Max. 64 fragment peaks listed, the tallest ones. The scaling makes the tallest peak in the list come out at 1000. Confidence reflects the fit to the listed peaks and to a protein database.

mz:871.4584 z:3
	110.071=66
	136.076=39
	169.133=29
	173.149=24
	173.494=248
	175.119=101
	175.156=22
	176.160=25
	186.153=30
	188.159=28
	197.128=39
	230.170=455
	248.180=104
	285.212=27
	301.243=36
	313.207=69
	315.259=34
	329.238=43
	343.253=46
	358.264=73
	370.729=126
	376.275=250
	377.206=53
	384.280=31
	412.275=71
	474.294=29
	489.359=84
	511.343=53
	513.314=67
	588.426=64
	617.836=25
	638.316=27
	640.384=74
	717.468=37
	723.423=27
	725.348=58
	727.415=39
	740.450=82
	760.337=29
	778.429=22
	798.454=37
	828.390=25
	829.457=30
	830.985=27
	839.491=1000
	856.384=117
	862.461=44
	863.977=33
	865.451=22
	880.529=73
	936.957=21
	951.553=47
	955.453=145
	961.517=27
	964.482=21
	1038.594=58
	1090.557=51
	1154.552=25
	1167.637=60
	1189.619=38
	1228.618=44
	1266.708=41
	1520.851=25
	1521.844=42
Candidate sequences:
1. (tmt)-TC(cam)FSMVPVVQHELDARPQLR (90%)
Precursor mass error: -1.2 ppm
Backbone bonds with an ion: 8 of 19
Protein: Isochorismatase domain containing 2 (ISOC2, A0A5G2QW66)
Residues: 82-101
Protein's organism: Sus scrofa
Measured neutral mass: 2611.353 Da
Residues whose order the peaks leave open: T1-F3, P7-Q10, H11-D14, A15-R16, P17-L19
Annotation: 110.07 is imm. H, 175.12 is y1, 230.17 is intact tag, 370.73 is y6 2+, 513.31 is y4, 617.84 is y10 2+, 638.32 is b3, 723.42 is y6-NH3, 725.35 is b4, 740.45 is y6, 828.39 is a5, 829.46 is y14 2+, 856.38 is b5, 865.45 is precursor-H2O 3+, 936.96 is b14 2+, 955.45 is b6
Probably mixed in: (tmt)-M(ox)VVESAYEVIK(tmt) [z=2] - 376.28 is y1, 489.36 is y2, 588.43 is y3, 717.47 is y4, 880.53 is y5, 1154.55 is b8, 1167.64 is y8, 1266.71 is y9

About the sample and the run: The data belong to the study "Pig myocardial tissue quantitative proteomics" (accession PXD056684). The sample was taken from Sus scrofa domesticus. Conditions of this sample: strain: Large White; material: myocardial tissue. Protease: trypsin. Fragment spectra were generated by HCD and measured on Orbitrap Fusion.